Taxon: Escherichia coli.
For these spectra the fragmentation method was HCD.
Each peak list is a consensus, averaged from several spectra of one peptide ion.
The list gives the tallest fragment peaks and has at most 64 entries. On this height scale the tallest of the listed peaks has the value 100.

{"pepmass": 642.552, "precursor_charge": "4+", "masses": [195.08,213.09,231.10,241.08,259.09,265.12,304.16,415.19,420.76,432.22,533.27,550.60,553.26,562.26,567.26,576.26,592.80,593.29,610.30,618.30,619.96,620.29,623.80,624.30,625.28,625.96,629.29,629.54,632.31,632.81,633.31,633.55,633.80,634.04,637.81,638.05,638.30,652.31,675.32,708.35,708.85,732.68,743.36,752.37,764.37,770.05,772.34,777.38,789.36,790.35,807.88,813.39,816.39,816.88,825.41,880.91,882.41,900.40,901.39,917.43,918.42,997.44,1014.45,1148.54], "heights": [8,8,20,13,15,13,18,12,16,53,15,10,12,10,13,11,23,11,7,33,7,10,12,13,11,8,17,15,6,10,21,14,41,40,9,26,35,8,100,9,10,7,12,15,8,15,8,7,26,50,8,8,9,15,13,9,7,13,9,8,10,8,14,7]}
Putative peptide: EELERENNHLKEQQN[Deamidated]GWQER
Reliability: almost certain, 99%
Next best: n/a
Molecular formula: C106H163N35O40
From protein: Cell division protein ZapB (zapB, P0AF36)
Residues: 51-70
Organism: Escherichia coli
What each peak is:
231.10 → a(2)
241.08 → b(2)-H2O
259.09 → b(2)
304.16 → y(2)
415.19 → y(3)-NH3
432.22 → y(3)
550.60 → b(13)³⁺
567.26 → b(9)-H2O²⁺
576.26 → b(9)²⁺
593.29 → b(14)³⁺
610.30 → y(19)⁴⁺
618.30 → y(4)
623.80 → b(10)-H2O²⁺
624.30 → b(10)-NH3²⁺
632.81 → b(10)²⁺
638.05 → p-H2O⁴⁺
638.30 → p-NH3⁴⁺
652.31 → y(10)²⁺
675.32 → y(5)
708.85 → y(11)²⁺
732.68 → y(17)³⁺
752.37 → b(12)-H2O²⁺
772.34 → y(6)-H2O
777.38 → y(12)²⁺
790.35 → y(6)
813.39 → y(19)³⁺
816.39 → b(13)-H2O²⁺
816.88 → b(13)-NH3²⁺
825.41 → b(13)²⁺
880.91 → b(14)-NH3²⁺
882.41 → b(7)-H2O
900.40 → b(7)
901.39 → y(7)-NH3
918.42 → y(7)
997.44 → b(8)-NH3
1014.45 → b(8)